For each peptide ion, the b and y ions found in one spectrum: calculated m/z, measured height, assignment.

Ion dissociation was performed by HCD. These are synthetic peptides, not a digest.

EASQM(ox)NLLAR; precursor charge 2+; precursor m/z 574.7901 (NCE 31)
m=175.119 i=425 y1
m=201.087 i=186 b2
m=246.156 i=965 y2
m=288.119 i=26 b3
m=359.240 i=999 y3
m=367.205 i=39 y6^2+
m=416.178 i=15 b4
m=431.234 i=147 y7^2+
m=472.324 i=349 y4
m=474.750 i=277 y8^2+
m=510.269 i=36 y9^2+
m=563.213 i=19 b5
m=586.367 i=836 y5
m=733.403 i=901 y6
m=790.340 i=20 b7
m=861.461 i=184 y7
m=903.424 i=10 b8
m=948.493 i=320 y8
m=1019.530 i=23 y9

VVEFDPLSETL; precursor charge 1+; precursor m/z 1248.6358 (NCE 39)
m=132.102 i=67 y1
m=199.144 i=999 b2
m=233.150 i=341 y2
m=328.187 i=393 b3
m=449.224 i=22 y4
m=475.255 i=29 b4
m=590.282 i=41 b5
m=659.361 i=74 y6
m=687.335 i=16 b6

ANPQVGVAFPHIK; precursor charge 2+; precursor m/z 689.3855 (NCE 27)
m=147.113 i=28 y1
m=186.087 i=46 b2
m=260.197 i=20 y2
m=283.140 i=13 b3
m=397.256 i=15 y3
m=411.199 i=60 b4
m=484.290 i=18 y9^2+
m=494.309 i=128 y4
m=510.267 i=70 b5
m=548.319 i=13 y10^2+
m=567.289 i=19 b6
m=596.846 i=999 y11^2+
m=641.377 i=53 y5
m=653.867 i=25 y12^2+
m=666.357 i=24 b7
m=712.414 i=85 y6
m=737.394 i=15 b8
m=811.482 i=40 y7
m=868.504 i=343 y8
m=884.462 i=17 b9
m=967.572 i=187 y9
m=1095.631 i=19 y10
m=1192.684 i=76 y11
m=1231.658 i=9 b12

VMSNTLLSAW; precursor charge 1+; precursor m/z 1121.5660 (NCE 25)
m=205.097 i=72 y1
m=231.116 i=27 b2
m=276.134 i=58 y2
m=318.148 i=22 b3
m=363.166 i=61 y3
m=432.191 i=75 b4
m=476.250 i=142 y4
m=533.239 i=270 b5
m=589.334 i=162 y5
m=646.323 i=999 b6
m=690.382 i=97 y6
m=759.407 i=811 b7
m=846.439 i=371 b8
m=891.457 i=82 y8
m=917.476 i=649 b9

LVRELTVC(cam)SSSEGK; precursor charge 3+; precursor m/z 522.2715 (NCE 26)
m=147.113 i=28 y1
m=204.134 i=98 y2
m=213.160 i=29 b2
m=297.640 i=22 y6^2+
m=306.197 i=17 b5^2+
m=333.177 i=30 y3
m=356.721 i=104 b6^2+
m=369.261 i=26 b3
m=377.655 i=357 y7^2+
m=406.255 i=48 b7^2+
m=420.209 i=94 y4
m=427.190 i=84 y8^2+
m=486.271 i=42 b8^2+
m=498.303 i=38 b4
m=507.241 i=233 y5
m=594.273 i=702 y6
m=611.388 i=145 b5
m=676.827 i=103 y12^2+
m=712.435 i=629 b6
m=726.362 i=58 y13^2+
m=754.304 i=999 y7
m=811.504 i=440 b7
m=853.372 i=153 y8
m=954.420 i=25 y9
m=971.534 i=26 b8